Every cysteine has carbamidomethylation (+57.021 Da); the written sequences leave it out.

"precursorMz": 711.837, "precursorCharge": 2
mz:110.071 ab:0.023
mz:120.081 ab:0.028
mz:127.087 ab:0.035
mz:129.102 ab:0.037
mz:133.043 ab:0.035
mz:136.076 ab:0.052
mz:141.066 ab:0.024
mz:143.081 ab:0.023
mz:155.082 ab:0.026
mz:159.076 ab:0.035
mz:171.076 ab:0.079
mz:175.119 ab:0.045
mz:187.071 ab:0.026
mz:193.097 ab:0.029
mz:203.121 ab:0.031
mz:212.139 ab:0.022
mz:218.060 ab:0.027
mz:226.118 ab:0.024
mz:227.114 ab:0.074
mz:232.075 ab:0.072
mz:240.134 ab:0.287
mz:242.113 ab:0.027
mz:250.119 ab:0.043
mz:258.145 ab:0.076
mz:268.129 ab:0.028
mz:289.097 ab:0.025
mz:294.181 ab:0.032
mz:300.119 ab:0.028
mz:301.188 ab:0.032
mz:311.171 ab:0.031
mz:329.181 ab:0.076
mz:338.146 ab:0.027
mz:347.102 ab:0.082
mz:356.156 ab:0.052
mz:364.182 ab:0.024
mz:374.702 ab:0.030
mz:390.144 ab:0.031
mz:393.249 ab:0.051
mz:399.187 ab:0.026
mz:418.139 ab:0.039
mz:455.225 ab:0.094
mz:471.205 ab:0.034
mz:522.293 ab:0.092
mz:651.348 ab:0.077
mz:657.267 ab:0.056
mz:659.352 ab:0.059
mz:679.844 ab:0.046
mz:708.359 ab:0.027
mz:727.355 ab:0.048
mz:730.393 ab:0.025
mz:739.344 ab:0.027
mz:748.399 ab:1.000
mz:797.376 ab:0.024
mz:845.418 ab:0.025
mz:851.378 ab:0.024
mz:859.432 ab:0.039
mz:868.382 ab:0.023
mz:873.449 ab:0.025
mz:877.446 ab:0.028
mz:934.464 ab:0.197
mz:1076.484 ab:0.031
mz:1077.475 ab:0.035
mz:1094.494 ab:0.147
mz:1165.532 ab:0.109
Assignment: GTVACGEPPVVEHA (almost certain)
Modified residues: only the fixed ones
Formula: C60H95N17O21S
Source protein: Aggrecan core protein (ACAN, P16112)
Protein's organism: Homo sapiens
Matched peaks: imm H = 110.07, imm C(cam) = 133.04, b2-H2O = 141.07, b2 = 159.08, int. GE = 187.07, int. CG = 218.06, y2 = 227.11, int. AC = 232.08, b3-H2O = 240.13, b3 = 258.15, int. ACG = 289.10, int. PPV = 294.18, a4 = 301.19, b4-H2O = 311.17, b4 = 329.18, y3-H2O = 338.15, int. CGE = 347.10, y3 = 356.16, y7++ = 374.70, int. PPVV = 393.25, int. ACGE = 418.14, y4 = 455.23, b5-H2O = 471.21, int. PPVVE = 522.29, y6 = 651.35, b7-H2O = 657.27, int. PPVVEH = 659.35, y7-H2O = 730.39, y7 = 748.40, b9-H2O = 851.38, y8-H2O = 859.43, y8 = 877.45, y9 = 934.46, y10-H2O = 1076.48, y10 = 1094.49, y11 = 1165.53

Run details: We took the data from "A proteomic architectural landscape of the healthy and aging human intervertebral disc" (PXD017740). The sample originates from Homo sapiens. Conditions of this sample: material: intervertebral disc; extract: 4M guanidine hydrochloride extract, tryptic peptides; fraction: high pH reversed-phase fraction 2. Peptides were generated by digestion with trypsin. The mass spectrometer used was Orbitrap Fusion Lumos, with HCD as the fragmentation method.